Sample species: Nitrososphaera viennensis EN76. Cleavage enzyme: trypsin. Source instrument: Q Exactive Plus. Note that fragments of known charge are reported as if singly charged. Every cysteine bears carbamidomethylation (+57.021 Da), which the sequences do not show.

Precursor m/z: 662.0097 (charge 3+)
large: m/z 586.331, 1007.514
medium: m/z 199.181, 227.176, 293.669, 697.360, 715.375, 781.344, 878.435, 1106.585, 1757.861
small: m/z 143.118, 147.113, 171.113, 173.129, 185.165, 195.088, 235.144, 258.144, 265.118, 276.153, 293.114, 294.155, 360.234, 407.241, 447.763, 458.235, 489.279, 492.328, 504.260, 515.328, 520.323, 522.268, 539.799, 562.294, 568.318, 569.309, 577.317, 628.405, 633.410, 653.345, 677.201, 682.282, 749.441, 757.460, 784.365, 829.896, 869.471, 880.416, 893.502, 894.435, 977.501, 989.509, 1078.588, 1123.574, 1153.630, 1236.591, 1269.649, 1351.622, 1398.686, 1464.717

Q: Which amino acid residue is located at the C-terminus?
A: That is lysine (K).

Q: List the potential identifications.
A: ILVGHLDGSDVYEPERGK (prob. 99%)

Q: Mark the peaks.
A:
- y1 +K, 147.113
- y3 +RG, 360.234
- y4 +E, 489.279
- y5 +P, 586.331
- y5++, 293.669
- y6 +E, 715.375
- y7 +Y, 878.435
- y8 +V, 977.501
- y11 +GSD, 1236.591
- y12 +D, 1351.622
- y13 +L, 1464.717
- y15++ +GH, 829.896
- y16 +V, 1757.861
- b2 +IL, 227.176
- b5 +VGH, 520.323
- b6 +L, 633.410
- b10, 1007.514
- b10++, 504.260
- b11 +V, 1106.585
- b12 +Y, 1269.649
- b13 +E, 1398.686
- y5-H2O, 568.318
- y5-NH3, 569.309
- y6-H2O, 697.360
- b10-H2O, 989.509
- a2, 199.181
- a5, 492.328
- a11, 1078.588
- int GH, 195.088
- int YE-CO, 265.118
- int YE, 293.114
- int VGH, 294.155
- int LVGH, 407.241

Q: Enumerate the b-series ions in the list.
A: b2, b5, b6, b10, b11, b12 and b13.

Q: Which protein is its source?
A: Aconitate hydratase (aco, A0A060HP07), residues 45 to 62.

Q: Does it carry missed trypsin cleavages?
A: Yes, 1; the enzyme did not cut after R16.

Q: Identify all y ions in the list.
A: y1, y3, y4, y5, y6, y7, y8, y11, y12, y13, y15 and y16.